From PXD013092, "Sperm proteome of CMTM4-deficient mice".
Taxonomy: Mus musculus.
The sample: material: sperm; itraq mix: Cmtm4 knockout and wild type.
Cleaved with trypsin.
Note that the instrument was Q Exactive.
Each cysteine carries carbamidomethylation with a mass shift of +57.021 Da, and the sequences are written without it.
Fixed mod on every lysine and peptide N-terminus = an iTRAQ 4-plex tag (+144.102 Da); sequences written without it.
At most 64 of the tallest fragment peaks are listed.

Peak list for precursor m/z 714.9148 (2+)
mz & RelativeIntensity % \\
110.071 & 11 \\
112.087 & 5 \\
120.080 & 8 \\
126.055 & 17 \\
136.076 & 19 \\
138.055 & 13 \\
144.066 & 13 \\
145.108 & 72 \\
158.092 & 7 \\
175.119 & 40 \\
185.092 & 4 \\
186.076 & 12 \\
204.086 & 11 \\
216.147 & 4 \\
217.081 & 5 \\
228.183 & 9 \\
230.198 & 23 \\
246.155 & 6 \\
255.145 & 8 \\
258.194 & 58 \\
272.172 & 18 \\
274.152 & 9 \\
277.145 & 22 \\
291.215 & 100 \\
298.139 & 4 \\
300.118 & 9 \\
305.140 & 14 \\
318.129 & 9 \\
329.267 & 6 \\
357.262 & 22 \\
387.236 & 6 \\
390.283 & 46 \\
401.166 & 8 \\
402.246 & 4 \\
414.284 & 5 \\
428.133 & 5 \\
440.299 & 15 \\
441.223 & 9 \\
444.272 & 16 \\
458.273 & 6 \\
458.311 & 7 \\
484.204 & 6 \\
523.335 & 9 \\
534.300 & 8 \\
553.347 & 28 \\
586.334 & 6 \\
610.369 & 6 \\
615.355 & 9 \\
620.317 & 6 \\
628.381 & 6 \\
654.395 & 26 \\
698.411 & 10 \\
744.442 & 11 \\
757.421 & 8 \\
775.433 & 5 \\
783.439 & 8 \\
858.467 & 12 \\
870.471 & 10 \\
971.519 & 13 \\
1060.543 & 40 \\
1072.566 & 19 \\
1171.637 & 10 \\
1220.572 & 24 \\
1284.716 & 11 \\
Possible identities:
1) LVTTSETYVK (firm, 99%)
Formula: C59[13C]6H109N13[15N]2O20
Error: +2.5 ppm
Protein: Unconventional myosin-Vb (Myo5b, P21271)
Species: Mus musculus
Assigned peaks: immonium Y (136.08); tag ion (145.11); int SE (217.08); a1 (230.20); b1 (258.19); y1 (291.22); int TSE-18 (300.12); int TSE (318.13); a2 (329.27); b2 (357.26); y2 (390.28); b3-18 (440.30); b3 (458.31); y3 (553.35); b5-18 (628.38); y4 (654.40); b6-18 (757.42); b6 (775.43); y5 (783.44); b7-18 (858.47); y6 (870.47); y7 (971.52); y8 (1072.57); y9 (1171.64)